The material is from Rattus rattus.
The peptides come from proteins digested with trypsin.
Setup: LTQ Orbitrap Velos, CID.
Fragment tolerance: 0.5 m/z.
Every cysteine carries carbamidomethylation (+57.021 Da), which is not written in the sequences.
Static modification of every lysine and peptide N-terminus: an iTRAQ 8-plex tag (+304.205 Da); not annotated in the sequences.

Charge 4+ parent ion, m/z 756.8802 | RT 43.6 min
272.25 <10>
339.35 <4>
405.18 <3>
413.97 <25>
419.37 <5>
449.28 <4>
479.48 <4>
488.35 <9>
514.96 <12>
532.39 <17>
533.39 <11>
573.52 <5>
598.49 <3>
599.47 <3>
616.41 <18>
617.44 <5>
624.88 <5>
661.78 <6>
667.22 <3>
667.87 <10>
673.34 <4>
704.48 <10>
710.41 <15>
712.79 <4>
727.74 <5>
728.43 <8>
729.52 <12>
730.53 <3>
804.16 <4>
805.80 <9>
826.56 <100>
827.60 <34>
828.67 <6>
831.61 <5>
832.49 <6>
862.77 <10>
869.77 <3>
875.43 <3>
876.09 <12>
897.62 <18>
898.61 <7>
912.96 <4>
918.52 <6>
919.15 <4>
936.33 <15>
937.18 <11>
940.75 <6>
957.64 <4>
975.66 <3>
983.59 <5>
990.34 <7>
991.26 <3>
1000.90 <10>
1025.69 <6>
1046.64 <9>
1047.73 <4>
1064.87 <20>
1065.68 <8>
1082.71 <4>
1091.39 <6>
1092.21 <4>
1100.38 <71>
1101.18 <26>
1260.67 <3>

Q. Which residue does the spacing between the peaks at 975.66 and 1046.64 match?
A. The residue matching the gap of 70.98 is alanine (A), residue mass 71.04.

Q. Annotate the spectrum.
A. 272.25 -> y2; 413.97 -> y7++; 419.37 -> b1; 488.35 -> y4; 532.39 -> b2; 598.49 -> y5-H2O; 599.47 -> y5-NH3; 616.41 -> y5; 617.44 -> y5 iso1; 729.52 -> y6; 730.53 -> y6 iso1; 805.80 -> b13++; 826.56 -> y7; 827.60 -> y7 iso1; 831.61 -> b5; 862.77 -> b14++; 897.62 -> y8; 898.61 -> y8 iso1; 936.33 -> b15++; 940.75 -> y16++; 957.64 -> b7-H2O; 975.66 -> b7; 1000.90 -> b16++; 1046.64 -> b8; 1047.73 -> b8 iso1; 1064.87 -> b17++; 1100.38 -> b18++

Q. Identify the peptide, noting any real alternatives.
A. NLPSDGSAVDVHINM[+15.9949]EQAPIQSEPR
Confidence: 90%
Could also be: NLPSDGSAVDVH[+15.9949]INMEQAPIQSEPR - 5%
The doubt is over which residue is modified.